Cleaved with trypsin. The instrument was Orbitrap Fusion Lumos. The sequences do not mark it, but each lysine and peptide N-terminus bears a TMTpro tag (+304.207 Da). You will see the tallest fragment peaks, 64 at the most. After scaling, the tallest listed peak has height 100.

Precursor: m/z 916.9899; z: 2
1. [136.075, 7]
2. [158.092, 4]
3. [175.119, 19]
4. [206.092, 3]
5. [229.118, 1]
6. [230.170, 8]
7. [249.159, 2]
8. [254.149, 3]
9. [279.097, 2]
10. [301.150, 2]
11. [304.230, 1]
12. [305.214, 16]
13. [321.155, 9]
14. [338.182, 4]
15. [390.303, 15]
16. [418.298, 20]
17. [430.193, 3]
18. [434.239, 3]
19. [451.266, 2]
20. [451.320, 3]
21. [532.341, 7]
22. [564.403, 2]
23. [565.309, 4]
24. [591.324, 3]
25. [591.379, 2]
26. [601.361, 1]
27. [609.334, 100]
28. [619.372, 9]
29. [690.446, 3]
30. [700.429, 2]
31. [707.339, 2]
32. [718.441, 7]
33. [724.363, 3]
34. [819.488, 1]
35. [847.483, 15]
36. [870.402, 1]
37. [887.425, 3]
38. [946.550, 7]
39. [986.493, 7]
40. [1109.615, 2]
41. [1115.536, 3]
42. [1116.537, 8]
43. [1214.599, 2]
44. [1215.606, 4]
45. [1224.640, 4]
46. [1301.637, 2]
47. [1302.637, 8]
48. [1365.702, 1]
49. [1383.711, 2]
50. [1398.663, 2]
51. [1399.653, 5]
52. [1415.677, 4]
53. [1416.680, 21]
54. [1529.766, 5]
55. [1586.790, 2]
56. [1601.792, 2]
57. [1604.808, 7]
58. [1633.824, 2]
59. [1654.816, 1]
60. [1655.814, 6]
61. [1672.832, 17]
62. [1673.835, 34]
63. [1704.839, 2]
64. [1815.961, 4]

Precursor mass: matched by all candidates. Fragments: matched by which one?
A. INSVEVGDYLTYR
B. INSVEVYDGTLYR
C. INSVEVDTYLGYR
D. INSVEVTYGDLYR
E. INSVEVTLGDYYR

Choice B, INSVEVYDGTLYR.

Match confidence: confident
What each peak is: 175.119: y1 | 338.182: y2 | 451.266: y3 | 609.334: y5 | 724.363: y6 | 887.425: y7 | 986.493: y8 | 1115.536: y9 | 1214.599: y10 | 1301.637: y11 | 1415.677: y12 | 418.298: b1 | 532.341: b2 | 619.372: b3 | 718.441: b4 | 847.483: b5 | 946.550: b6 | 1109.615: b7 | 1224.640: b8 | 158.092: y1-NH3 | 321.155: y2-NH3 | 434.239: y3-NH3 | 591.324: y5-H2O | 707.339: y6-NH3 | 870.402: y7-NH3 | 1398.663: y12-NH3 | 601.361: b3-H2O | 700.429: b4-H2O | 390.303: a1 | 591.379: a3 | 690.446: a4 | 819.488: a5 | 229.118: internal-VE | 279.097: internal-YD | 301.150: internal-NSV | 430.193: internal-NSVE | 136.075: imm. Y | 305.214: cleaved tag